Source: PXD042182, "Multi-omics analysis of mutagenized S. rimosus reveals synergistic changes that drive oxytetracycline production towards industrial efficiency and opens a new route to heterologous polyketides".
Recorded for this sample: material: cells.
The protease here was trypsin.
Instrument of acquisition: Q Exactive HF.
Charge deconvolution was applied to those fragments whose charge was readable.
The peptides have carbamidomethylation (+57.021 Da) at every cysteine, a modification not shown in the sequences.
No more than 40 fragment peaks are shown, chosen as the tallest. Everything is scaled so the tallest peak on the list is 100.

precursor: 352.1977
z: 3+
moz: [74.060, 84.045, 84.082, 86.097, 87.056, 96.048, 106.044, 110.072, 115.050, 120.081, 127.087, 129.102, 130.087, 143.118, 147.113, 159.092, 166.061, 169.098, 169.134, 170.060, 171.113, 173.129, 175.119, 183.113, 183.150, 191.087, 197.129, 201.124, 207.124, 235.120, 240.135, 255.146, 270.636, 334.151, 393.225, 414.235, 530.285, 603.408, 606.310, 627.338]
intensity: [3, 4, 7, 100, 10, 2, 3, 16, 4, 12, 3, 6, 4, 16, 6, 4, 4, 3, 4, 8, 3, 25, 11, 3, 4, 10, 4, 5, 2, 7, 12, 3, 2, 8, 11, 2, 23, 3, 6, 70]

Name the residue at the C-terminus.
Arginine, symbol R.

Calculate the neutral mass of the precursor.
1053.571 Da, the result of (m/z minus 1.00728) times 3.

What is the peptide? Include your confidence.
1. GGISLPHFAR	almost certain, 99%

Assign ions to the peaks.
Imm-L/I at 86.097; y5 at 627.338; int(IS-CO) at 173.129; y4 at 530.285; Imm-H at 110.072; int(GI-CO) at 143.118; Imm-F at 120.081; y1 at 175.119; y3 at 393.225; a2 at 87.056; int(PH) at 235.120; int(IS) at 201.124; b2 at 115.050; int(GI) at 171.113; int(IS-H2O) at 183.113; y7^2 at 414.235; int(PH-CO) at 207.124

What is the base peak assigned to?
m/z 86.097 is identified as Imm-L/I, representing the immonium ion of leucine or isoleucine.

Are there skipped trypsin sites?
No, none.

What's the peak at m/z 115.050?
Peak m/z 115.050 -> b2: the first 2 residues (GG), charge 1+.